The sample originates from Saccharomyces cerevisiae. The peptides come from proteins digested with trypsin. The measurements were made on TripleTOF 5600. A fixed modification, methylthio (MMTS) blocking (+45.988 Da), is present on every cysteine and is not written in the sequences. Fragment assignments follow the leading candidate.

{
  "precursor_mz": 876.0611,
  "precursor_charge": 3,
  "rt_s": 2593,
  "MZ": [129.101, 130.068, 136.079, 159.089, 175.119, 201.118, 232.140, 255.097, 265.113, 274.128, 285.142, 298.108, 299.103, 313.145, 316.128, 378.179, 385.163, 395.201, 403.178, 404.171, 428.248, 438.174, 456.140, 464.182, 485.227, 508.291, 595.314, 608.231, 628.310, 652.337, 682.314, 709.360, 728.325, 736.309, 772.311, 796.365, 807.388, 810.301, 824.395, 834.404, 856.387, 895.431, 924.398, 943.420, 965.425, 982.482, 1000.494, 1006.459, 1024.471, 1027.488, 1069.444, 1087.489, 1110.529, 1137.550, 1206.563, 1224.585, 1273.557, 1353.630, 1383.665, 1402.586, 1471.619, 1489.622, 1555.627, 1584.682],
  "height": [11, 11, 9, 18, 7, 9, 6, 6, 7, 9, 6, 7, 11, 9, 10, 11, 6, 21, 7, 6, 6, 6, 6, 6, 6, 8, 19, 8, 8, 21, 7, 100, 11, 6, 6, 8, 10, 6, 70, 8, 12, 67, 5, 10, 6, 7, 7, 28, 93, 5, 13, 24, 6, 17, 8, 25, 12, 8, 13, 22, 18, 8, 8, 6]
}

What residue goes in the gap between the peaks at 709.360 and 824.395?
Peak-to-peak difference 115.035; matches aspartate (D), residue mass 115.027.

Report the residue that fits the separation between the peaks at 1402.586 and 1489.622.
The spacing comes out at 87.036. That corresponds to serine (S), residue mass 87.032.

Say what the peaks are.
  175.119 y1 +R
  232.140 y2 +G
  395.201 y3 +Y
  508.291 y4 +I
  595.314 y5 +S
  652.337 y6 +G
  709.360 y7 +G
  824.395 y8 +D
  895.431 y9 +A
  1024.471 y10 +E
  1137.550 y11 +I
  1224.585 y12 +S
  1353.630 y13 +E
  728.325 b6
  856.387 b7 +Q
  943.420 b8 +S
  1087.489 b10 +GS
  1273.557 b11 +W
  1402.586 b12 +E
  1489.622 b13 +S
  378.179 y3-NH3
  1006.459 y10-H2O
  1206.563 y12-H2O
  1069.444 b10-H2O
  1471.619 b13-H2O
  736.309 b13-H2O(2+)
  1584.682 b14-H2O
  316.128 internal WE
  136.079 imm Y

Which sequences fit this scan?
KYTYGDQSGSWESIEADGGSIYGR
Conf.: confident, 99%

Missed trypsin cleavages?
The chain stayed uncut after K1, which makes 1.

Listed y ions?
y1, y2, y3, y4, y5, y6, y7, y8, y9, y10, y11, y12 and y13.

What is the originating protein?
Congo red hypersensitive protein 1 (CRH1, P53301), residues 262 to 285.